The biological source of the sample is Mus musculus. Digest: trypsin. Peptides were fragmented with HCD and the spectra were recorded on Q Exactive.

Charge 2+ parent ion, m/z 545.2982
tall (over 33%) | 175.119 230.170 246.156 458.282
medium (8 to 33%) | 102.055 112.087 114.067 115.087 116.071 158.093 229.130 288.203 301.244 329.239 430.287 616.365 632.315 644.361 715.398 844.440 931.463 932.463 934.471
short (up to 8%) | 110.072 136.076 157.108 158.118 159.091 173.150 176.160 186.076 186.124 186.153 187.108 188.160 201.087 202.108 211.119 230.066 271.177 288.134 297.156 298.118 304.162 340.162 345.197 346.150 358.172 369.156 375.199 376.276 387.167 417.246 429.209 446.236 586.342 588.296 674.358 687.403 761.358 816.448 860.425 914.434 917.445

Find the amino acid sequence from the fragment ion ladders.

Precursor m/z = 545.2982, charge = 2+, neutral mass = 1088.582 Da.

The y ladder begins at 19.018 (water plus a proton) and is read from the C-terminus:
y1 175.119: +156.101 = R
y2 246.156: +71.037 = A
y3 375.199: +129.043 = E
y4 446.236: +71.037 = A
y5 632.315: +186.079 = W
y6 761.358: +129.043 = E
Beyond the last y ion, up to the whole peptide (MH+): 328.23 = V with the terminal +229.16

In the b series, reading runs from the N-terminus and begins at a proton (1.007):
b1 329.239: +328.232 = V with the terminal +229.16
b2 458.282: +129.043 = E
b3 644.361: +186.079 = W
b4 715.398: +71.037 = A
b5 844.440: +129.042 = E
Going from the last b ion to the whole peptide (MH+ minus water): 227.14 = a gap (could be A + R, or L/I + N, or Q + V, in either order)

The peptide matched here is (tmt)-VEWAEAR; its mass is calculated as 1088.582 Da.

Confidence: almost certain, 99%
Peaks accounted for:
102.055  imm(E)
112.087  imm(R-NH3)
157.108  y1-H2O
158.093  y1-NH3
159.091  imm(W)
175.119  y1
201.087  int. AE
229.130  y2-NH3
230.170  cleaved tag
246.156  y2
301.244  a1
329.239  b1
358.172  y3-NH3
369.156  int. EWA-H2O
375.199  y3
387.167  int. EWA
429.209  y4-NH3
430.287  a2
446.236  y4
458.282  b2
616.365  a3
632.315  y5
644.361  b3
687.403  a4
715.398  b4
761.358  y6
816.448  a5
844.440  b5